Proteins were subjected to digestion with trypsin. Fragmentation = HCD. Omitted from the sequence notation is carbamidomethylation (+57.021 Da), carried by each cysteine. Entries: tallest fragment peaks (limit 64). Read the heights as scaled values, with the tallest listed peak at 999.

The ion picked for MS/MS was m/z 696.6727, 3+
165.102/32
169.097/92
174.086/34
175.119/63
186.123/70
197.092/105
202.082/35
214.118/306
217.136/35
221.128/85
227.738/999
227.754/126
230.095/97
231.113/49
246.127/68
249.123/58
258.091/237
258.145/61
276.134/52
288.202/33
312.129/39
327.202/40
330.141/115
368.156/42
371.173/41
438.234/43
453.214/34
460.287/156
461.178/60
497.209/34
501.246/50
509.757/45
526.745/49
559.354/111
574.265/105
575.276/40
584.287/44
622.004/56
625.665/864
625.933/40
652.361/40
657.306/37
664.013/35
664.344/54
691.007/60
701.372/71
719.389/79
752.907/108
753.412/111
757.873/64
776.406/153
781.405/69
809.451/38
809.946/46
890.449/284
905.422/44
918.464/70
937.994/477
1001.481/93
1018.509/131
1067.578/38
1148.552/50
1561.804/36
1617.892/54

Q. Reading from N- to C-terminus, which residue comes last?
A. Arginine, written R.

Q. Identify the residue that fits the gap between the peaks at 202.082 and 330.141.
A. It works out to 128.059, which fits glutamine (Q) (residue mass 128.059).

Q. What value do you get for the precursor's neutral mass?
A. 2086.996 Da, calculated as (m/z − 1.00728) × 3.

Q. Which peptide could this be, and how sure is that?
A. NSQMITFTFQNGCVATLR
Probability: 99%

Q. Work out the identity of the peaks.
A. a2 174.086; y1 175.119; y3-H2O 2+ 186.123; b2 202.082; y2 288.202; b3-H2O 312.129; b3 330.141; y4 460.287; b4 461.178; y9-NH3 2+ 501.246; y9 2+ 509.757; y5 559.354; b5 574.265; b6-H2O 657.306; y6-H2O 701.372; y6 719.389; y13 2+ 757.873; y7 776.406; y8 890.449; b8-H2O 905.422; y9-NH3 1001.481; y9 1018.509; y10-NH3 1148.552
Probably co-isolated: VNPCIGGVILFHETLYQK (3+, m/z 696.70): b2 214.118; y3 438.234; b5 584.287; y5 652.361; y6 781.405; y7 918.464; y14 1617.892